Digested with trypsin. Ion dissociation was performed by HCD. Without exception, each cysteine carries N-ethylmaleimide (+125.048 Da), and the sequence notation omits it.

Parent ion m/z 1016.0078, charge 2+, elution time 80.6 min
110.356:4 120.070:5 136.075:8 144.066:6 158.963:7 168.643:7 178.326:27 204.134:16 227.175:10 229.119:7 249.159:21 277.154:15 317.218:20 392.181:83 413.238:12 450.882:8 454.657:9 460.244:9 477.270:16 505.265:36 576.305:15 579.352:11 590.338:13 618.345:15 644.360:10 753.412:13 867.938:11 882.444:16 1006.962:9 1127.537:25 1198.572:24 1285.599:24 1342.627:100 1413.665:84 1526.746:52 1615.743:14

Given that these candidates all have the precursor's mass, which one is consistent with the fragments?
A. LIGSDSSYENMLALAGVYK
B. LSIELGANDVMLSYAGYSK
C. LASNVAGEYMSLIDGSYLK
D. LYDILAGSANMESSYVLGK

Choice D, LYDILAGSANMESSYVLGK. In terms of matched b and y ions, the counts are 1 for A, 0 for B, 0 for C and 15 for D.

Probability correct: 0.99
Annotation: y13 = 1342.63, y14 = 1413.67, b3 = 392.18, y15 = 1526.75, b4 = 505.27, y10 = 1127.54, y12 = 1285.60, y11 = 1198.57, a2 = 249.16, y3 = 317.22, a4 = 477.27, y2 = 204.13, b2 = 277.15, b5 = 618.35, b15 = 1615.74, y7 = 753.41, internal DILA = 413.24, y5 = 579.35, internal IL = 227.18, imm. Y = 136.08, internal DI = 229.12